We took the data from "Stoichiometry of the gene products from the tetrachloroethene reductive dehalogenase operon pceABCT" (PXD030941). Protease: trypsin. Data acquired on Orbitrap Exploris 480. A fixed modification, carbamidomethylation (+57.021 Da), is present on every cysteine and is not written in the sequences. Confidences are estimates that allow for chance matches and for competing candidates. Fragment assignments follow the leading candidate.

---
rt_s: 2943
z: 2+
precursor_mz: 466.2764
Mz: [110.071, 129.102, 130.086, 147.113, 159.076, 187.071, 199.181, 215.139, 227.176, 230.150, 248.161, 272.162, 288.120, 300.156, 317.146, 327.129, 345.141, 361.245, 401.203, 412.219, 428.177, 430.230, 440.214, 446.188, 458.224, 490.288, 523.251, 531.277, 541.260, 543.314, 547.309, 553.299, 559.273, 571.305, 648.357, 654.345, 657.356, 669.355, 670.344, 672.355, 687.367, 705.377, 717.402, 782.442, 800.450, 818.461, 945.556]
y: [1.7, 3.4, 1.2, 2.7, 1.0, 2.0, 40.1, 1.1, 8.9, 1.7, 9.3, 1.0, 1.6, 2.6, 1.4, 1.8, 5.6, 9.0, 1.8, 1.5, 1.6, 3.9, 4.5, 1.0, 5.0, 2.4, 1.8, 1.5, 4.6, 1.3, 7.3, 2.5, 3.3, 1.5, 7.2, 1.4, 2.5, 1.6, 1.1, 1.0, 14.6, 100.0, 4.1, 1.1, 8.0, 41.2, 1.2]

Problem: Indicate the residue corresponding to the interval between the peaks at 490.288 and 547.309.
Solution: They sit 57.021 apart, and that matches glycine (G) (residue mass 57.021).

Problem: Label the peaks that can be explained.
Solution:
y1 +K: 147.11
y2 +T: 248.16
y3 +L: 361.25
y4 +E: 490.29
y5 +G: 547.31
y6 +T: 648.36
y7 +G: 705.38
y8 +L: 818.46
b2 +IL: 227.18
b6: 571.31
y1-H2O: 129.10
y1-NH3: 130.09
y2-H2O: 230.15
y7-H2O: 687.37
y8-H2O: 800.45
b6-H2O: 553.30
a2: 199.18
a6: 543.31
GT internal: 159.08
GE internal: 187.07
LT internal: 215.14
LGT internal: 272.16
TGE internal: 288.12
GEL internal: 300.16
GTGE internal: 345.14
TGEL internal: 401.20

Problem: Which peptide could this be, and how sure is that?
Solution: ILGTGELTK (99%)

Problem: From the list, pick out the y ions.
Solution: y1, y2, y3, y4, y5, y6, y7 and y8.

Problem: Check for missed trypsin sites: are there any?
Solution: The peptide contains none.

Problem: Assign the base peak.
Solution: At m/z 705.377: y7, corresponding to the last 7 residues (GTGELTK), charge 1+.

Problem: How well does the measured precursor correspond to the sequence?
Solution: theoretical_mz=466.2766; error=-0.4 ppm.